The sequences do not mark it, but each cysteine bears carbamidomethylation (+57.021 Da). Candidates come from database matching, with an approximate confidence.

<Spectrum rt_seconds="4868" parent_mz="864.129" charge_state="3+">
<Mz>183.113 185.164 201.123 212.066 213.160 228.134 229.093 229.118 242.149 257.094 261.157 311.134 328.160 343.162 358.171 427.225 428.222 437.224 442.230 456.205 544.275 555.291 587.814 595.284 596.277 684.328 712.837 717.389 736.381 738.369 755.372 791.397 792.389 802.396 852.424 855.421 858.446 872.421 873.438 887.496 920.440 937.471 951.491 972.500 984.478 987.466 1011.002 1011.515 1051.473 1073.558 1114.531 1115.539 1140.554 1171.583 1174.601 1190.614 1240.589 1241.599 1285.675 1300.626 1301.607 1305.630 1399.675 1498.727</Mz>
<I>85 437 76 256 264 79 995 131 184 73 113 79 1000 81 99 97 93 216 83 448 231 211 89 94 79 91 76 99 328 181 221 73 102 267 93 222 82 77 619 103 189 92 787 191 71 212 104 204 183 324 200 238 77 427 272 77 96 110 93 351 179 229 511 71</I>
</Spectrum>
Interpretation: VLNDKFGILDGLMTTVHSTTATQK
Estimated confidence: 90%
Mods: none
Theoretical neutral mass: 2589.3472 Da
Explained intensity: 31%
Cleavages seen: 11 of 23
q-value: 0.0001
Observed mass: 2589.365 Da
Order taken from the database: V1-L2, N3-D4, K5-F6, G7-I8, L9-D10, G11-L12, S18-K24
Interpreted peaks:
185.164 → a2
213.160 → b2
343.162 → internal LND
358.171 → internal NDK
428.222 → y8-H2O++
437.224 → y8++
442.230 → b4
587.814 → y11++
717.389 → b6
736.381 → y7
738.369 → y14++
852.424 → y16++
855.421 → y8-H2O
858.446 → precursor-NH3+++
873.438 → y8
887.496 → b8
937.471 → y18++
972.500 → y9
1073.558 → y10
1174.601 → y11
1305.630 → y12

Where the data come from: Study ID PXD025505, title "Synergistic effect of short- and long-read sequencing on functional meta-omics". Sample conditions: organism: human gut metagenome; material: feces; clinical group: healthy; extract: protein fraction from sequential DNA/RNA/protein extraction, in-gel tryptic digest. Enzymatic digestion was performed using trypsin. Measurements were performed with Q Exactive HF as the instrument.